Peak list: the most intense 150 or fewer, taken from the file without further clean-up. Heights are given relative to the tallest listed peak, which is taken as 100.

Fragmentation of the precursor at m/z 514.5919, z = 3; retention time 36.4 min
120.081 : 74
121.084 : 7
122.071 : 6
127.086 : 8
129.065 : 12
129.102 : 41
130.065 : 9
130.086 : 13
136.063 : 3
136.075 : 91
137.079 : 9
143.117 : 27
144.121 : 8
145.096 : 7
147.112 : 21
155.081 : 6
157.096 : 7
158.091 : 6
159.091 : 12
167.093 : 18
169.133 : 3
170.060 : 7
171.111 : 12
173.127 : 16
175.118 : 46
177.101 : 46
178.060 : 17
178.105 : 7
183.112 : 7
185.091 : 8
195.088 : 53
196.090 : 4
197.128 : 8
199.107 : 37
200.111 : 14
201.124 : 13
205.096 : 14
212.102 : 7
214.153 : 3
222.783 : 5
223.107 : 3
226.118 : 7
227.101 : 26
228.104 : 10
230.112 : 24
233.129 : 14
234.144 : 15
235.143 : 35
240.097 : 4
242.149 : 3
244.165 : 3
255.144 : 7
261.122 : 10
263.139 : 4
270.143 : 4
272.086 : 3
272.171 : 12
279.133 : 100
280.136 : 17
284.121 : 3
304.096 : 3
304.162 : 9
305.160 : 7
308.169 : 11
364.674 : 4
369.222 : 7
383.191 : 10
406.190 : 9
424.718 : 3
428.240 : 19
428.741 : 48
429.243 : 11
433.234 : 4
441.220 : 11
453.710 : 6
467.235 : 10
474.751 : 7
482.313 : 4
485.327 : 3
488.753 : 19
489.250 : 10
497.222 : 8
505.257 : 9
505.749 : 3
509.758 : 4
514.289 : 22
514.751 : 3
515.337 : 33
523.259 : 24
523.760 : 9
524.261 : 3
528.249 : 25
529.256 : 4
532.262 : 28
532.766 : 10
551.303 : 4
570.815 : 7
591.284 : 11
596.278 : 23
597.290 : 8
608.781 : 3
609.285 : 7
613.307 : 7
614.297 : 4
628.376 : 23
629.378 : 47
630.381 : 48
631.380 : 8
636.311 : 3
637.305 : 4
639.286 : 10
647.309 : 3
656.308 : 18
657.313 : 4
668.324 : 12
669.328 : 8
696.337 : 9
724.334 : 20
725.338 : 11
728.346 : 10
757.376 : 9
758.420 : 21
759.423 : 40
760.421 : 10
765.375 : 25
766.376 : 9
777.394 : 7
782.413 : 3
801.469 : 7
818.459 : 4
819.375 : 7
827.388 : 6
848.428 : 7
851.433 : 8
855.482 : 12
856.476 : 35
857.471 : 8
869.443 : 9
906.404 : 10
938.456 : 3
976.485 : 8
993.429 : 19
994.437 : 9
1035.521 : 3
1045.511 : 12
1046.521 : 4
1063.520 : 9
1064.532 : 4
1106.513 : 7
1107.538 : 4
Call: GHLSRPEAQSLSPY
Conf.: near certain
Molecular formula: C67H104N20O22
Calculated monoisotopic mass: 1540.7634 Da
Mass error: -6.2 ppm
Matched intensity: 25%
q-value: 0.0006
Measured neutral mass: 1540.754 Da
Termini: one end was not made by the enzyme
Explained peaks: 136.08 -> immonium Y; 137.08 -> immonium Y iso1; 167.09 -> a2; 195.09 -> b2; 196.09 -> b2 iso1; 261.12 -> y2-18; 279.13 -> y2; 280.14 -> y2 iso1; 308.17 -> b3; 424.72 -> b8^2; 488.75 -> b9^2; 489.25 -> b9^2 iso1; 523.26 -> b10-18^2; 523.76 -> b10-18^2 iso1; 524.26 -> b10-18^2 iso2; 532.26 -> b10^2; 532.77 -> b10^2 iso1; 551.30 -> b5; 609.29 -> y11-17^2; 765.38 -> y7; 766.38 -> y7 iso1; 777.39 -> b7; 848.43 -> b8; 976.49 -> b9; 1035.52 -> a10; 1045.51 -> b10-18; 1046.52 -> b10-18 iso1; 1063.52 -> b10; 1064.53 -> b10 iso1

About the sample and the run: organism=Mus musculus. Sample details: material: male germ cells; fraction: fraction 2. The protease used was trypsin. Which instrument and fragmentation? Q Exactive HF and HCD.